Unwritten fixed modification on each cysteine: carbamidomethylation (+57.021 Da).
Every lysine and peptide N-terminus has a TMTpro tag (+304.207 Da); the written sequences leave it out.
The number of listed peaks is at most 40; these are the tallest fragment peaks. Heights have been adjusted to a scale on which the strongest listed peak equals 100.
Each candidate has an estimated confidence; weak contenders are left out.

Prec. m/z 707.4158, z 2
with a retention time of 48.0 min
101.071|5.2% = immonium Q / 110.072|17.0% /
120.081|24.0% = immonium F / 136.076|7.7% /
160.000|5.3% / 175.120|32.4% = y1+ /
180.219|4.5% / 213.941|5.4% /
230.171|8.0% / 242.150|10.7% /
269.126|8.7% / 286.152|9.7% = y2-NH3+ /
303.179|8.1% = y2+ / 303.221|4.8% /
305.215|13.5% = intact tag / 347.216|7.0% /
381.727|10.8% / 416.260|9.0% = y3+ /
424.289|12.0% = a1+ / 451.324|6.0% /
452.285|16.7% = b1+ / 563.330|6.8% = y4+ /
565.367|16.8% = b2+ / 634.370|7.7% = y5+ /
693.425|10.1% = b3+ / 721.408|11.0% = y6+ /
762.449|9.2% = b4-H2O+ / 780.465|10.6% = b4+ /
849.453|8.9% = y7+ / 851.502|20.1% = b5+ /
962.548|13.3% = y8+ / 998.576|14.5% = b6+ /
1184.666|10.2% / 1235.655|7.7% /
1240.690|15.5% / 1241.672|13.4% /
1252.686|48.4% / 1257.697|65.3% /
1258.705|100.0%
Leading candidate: FLQSAFLQR
Match probability: 99%
Other candidates: none
Elemental formula: C60[13C]7H105N15[15N]2O16
Share of listed intensity explained: 42%
Backbone bonds with an ion: 8 of 8
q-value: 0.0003
Protein: Phosphatidylinositol 3,4,5-trisphosphate-dependent Rac exchanger 1 protein (Prex1, Q69ZK0)
Location: 65-73
Taxon: Mus musculus
Precursor neutral mass: 1412.817 Da

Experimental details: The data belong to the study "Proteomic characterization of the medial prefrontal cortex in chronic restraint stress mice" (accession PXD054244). The material is from Mus musculus. Experimental condition: material: medial prefrontal cortex. The peptides result from digestion with trypsin. Instrument | Orbitrap Fusion Lumos.